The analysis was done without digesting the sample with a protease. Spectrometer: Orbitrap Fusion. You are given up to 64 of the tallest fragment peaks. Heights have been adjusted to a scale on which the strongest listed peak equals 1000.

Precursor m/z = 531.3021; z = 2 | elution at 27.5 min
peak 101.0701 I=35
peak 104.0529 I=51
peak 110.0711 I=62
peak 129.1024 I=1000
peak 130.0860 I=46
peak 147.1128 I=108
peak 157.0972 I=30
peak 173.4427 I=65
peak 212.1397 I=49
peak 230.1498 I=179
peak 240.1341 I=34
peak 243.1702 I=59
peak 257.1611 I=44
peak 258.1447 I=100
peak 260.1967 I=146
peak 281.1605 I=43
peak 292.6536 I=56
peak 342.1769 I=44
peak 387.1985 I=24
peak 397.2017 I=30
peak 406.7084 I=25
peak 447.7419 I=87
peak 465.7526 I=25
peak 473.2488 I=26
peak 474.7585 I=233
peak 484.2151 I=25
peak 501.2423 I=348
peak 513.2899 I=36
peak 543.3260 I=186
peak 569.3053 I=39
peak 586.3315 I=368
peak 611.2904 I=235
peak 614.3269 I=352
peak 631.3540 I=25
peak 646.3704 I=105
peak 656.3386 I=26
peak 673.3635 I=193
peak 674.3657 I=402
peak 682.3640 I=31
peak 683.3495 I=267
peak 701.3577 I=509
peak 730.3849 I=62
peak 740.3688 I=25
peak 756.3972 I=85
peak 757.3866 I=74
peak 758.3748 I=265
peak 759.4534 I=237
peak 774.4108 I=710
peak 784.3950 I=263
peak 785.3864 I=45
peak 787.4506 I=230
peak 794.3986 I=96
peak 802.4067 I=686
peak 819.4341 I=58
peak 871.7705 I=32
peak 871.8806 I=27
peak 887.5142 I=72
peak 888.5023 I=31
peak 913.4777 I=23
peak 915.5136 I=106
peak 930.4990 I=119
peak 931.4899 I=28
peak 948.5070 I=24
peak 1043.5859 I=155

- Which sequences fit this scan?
  RETNLSTKI
P(correct): 0.99

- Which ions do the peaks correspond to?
  y2-17 = 243.17, y2 = 260.20, b6-18^2 = 342.18, b3 = 387.20, b8^2 = 465.75, a4 = 473.25, b4-17 = 484.22, b4 = 501.24, a5 = 586.33, b5 = 614.33, a6 = 673.36, b6-18 = 683.35, b6 = 701.36, a7 = 774.41, b7-18 = 784.40, b7-17 = 785.39, b7 = 802.41, b8-17 = 913.48, b8 = 930.50

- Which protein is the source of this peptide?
  Envoplakin (EVPL, Q92817), residues 1678 to 1686.

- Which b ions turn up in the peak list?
  b3, b4, b5, b6, b7 and b8.